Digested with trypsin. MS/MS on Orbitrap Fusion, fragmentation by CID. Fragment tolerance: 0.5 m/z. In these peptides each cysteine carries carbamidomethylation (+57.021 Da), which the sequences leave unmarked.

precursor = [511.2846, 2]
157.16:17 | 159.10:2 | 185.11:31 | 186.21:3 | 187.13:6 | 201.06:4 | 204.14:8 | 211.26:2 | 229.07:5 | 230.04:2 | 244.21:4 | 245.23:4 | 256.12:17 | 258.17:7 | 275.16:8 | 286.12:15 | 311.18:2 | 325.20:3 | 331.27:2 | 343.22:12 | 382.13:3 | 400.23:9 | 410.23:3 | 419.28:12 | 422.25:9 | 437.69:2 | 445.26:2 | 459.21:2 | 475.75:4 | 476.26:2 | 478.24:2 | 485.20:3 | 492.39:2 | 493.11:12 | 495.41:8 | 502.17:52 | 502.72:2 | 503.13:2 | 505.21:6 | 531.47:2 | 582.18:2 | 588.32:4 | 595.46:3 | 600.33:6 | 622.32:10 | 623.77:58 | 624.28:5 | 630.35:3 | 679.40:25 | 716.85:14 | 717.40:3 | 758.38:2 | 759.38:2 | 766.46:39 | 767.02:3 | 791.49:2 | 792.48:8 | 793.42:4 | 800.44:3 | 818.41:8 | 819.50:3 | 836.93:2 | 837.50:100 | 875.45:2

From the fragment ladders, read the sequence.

From precursor m/z 511.2846 and charge 2+, the neutral mass comes to 1020.555 Da.

Here is the y series, read from the C-terminus and starting from water plus a proton (19.018):
y2 204.14: +185.12 = maybe A + N, or G + K/Q; order not shown
y3 275.16: +71.02 = A
y4 422.25: +147.09 = F
y6 622.32: +200.07 = maybe A + E, or L/I + S, or T + V; order not shown
y7 679.40: +57.08 = G
y8 766.46: +87.06 = S
y9 837.50: +71.04 = A
From the final y ion to the whole peptide (MH+): 184.06 = maybe A + L/I, or P + S; order not shown

b series, N-terminal residue first, counted from a proton (1.007):
b2 185.11: +184.10 = maybe A + L/I, or P + S; order not shown
b3 256.12: +71.01 = A
b4 343.22: +87.10 = S
b5 400.23: +57.01 = G
b7 600.33: +200.10 = maybe A + E, or L/I + S, or T + V; order not shown
b9 818.41: +218.08 = maybe A + F, or A + M(+15.99), or M + S; order not shown
b10 875.45: +57.04 = G
From the end of the b ladder to the whole peptide (MH+, less water): 128.10 = K/Q

Reading, N- to C-terminus: [184.10 Da]ASG[200.10 Da]FAG(K/Q) (unresolved stretches are given as masses).

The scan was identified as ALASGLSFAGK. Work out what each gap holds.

AL weighs 184.121, for the gap of 184.10.
LS weighs 200.116, for the gap of 200.10.
Whole peptide: calculated 1020.560 Da, measured 1020.555.

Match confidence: 0.99
Peak identities: 157.16: a2, 185.11: b2, 187.13: y2-NH3, 204.14: y2, 256.12: b3, 258.17: y3-NH3, 275.16: y3, 325.20: b4-H2O, 343.22: b4, 382.13: b5-H2O, 400.23: b5, 419.28: y9 2+, 422.25: y4, 502.17: prec-H2O 2+, 600.33: b7, 622.32: y6, 679.40: y7, 766.46: y8, 800.44: b9-H2O, 818.41: b9, 837.50: y9, 875.45: b10